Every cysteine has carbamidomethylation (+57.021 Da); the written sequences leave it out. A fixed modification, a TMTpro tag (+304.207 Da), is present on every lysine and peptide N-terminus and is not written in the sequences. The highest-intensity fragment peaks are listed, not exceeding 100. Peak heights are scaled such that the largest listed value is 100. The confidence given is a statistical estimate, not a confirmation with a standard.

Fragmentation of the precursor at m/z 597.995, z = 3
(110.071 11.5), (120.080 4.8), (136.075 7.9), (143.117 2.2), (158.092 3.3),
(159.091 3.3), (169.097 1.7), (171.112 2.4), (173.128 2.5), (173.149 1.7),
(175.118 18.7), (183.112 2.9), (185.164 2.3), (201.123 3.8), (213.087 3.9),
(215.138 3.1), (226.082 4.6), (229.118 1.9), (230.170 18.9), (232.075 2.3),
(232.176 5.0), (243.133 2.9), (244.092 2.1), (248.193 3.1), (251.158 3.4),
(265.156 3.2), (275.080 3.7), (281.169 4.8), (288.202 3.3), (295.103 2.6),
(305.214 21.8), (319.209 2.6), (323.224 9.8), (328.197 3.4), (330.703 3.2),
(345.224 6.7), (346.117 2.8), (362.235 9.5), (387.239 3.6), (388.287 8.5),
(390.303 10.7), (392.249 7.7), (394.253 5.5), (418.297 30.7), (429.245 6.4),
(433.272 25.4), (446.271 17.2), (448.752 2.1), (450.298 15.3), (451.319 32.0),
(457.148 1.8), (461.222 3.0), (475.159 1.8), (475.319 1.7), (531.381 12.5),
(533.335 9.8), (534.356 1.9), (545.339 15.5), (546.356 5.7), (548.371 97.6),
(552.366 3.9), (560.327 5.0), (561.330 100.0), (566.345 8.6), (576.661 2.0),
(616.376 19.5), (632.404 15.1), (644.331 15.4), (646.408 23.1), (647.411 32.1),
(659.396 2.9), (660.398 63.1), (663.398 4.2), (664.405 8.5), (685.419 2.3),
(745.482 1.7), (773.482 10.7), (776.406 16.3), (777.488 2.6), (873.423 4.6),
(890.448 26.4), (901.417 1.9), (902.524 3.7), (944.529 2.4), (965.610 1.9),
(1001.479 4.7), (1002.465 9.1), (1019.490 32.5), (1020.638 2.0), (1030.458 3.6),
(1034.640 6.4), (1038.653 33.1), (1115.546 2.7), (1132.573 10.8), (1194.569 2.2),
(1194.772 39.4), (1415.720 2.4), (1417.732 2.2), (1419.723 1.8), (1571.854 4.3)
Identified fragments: 561.330 -> b3, 660.398 -> b4, 1019.490 -> y9, 890.448 -> y8, 433.272 -> b2, 305.214 -> cleaved tag, 616.376 -> y6, 175.118 -> y1, 446.271 -> y4, 776.406 -> y7, 545.339 -> y5, 632.404 -> a4, 1132.573 -> y10, 773.482 -> b5, 533.335 -> a3, 362.235 -> b1, 1002.465 -> y9-NH3, 345.224 -> y3, 429.245 -> y4-NH3, 1001.479 -> y9-H2O, 873.423 -> y8-NH3, 226.082 -> internal EN-H2O, 201.123 -> internal VT, 902.524 -> b6, 275.080 -> internal NC, 328.197 -> y3-NH3, 158.092 -> y1-NH3, 288.202 -> y2, 215.138 -> internal IE-CO, 243.133 -> internal IE, 183.112 -> internal VT-H2O, 346.117 -> internal NCA, 1115.546 -> y10-NH3, 173.128 -> internal VT-CO, 171.112 -> internal AV, 232.075 -> internal CA, 143.117 -> internal AV-CO, 244.092 -> internal EN, 475.159 -> internal ENCA, 745.482 -> a5
Best candidate: GAQVIENCAVTGIR
Probability correct: 99%
Intensity explained: 48%; Protein match: Sarcosine dehydrogenase, mitochondrial (Sardh, Q99LB7); Organism: Mus musculus; Precursor neutral mass: 1790.963 Da; Residues the ladder does not order: none

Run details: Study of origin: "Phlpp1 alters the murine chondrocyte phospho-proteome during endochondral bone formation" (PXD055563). Sample origin: Mus musculus. The protein sample was treated with trypsin for digestion. For these measurements the instrument was Orbitrap Fusion Lumos.